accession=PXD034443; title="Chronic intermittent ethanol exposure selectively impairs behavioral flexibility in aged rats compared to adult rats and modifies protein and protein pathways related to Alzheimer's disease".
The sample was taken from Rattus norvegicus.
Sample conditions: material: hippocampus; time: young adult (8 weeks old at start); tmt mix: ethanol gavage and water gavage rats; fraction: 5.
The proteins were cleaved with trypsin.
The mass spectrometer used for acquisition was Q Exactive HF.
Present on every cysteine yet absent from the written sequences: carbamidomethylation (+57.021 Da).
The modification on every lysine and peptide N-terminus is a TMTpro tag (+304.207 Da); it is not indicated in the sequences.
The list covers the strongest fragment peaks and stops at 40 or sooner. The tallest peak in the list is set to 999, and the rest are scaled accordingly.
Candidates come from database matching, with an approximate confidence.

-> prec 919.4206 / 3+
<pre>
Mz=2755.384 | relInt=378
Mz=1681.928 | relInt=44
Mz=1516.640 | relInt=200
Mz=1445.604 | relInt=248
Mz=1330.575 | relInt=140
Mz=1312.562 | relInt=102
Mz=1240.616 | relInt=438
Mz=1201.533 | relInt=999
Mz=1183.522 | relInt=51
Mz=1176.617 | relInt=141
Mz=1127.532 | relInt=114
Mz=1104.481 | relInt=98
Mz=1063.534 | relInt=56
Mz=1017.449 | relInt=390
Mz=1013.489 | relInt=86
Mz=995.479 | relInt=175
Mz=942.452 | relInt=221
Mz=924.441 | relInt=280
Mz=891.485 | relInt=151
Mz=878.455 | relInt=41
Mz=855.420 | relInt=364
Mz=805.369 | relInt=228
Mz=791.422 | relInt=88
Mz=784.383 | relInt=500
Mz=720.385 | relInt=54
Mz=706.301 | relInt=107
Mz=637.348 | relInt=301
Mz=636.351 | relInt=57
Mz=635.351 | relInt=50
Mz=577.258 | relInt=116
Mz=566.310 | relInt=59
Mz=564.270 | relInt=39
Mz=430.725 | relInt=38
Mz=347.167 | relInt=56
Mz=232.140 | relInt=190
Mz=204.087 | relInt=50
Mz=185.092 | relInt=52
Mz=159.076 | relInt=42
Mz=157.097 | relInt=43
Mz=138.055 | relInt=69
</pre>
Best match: SSSAM[Oxidation]ASANLADEPSPDVETEDGR - 99%
Chemical formula: C104[13C]7H179N29[15N]2O48S | Monoisotopic mass: 2755.2415 Da | Precursor mass error: -0.6 ppm | Share of listed intensity explained: 87% | Protein's organism: Rattus norvegicus | Residues the ladder does not order: S1-S3, P16-D17, T20-E21, G23-R24
Labelled peaks:
157.097	PS-CO internal
159.076	SA internal
185.092	PS internal
232.140	y2
347.167	y3
566.310	b3
577.258	y5
637.348	b4
706.301	y6
720.385	b5-CH4SO
784.383	b5
791.422	b6-CH4SO
805.369	y7
855.420	b6
878.455	b7-CH4SO
924.441	b7-H2O
942.452	b7
995.479	b8-H2O
1013.489	b8
1017.449	y9
1063.534	b9-CH4SO
1104.481	y10
1127.532	b9
1176.617	b10-CH4SO
1183.522	y11-H2O
1201.533	y11
1240.616	b10
1312.562	y12-H2O
1330.575	y12
1445.604	y13
1516.640	y14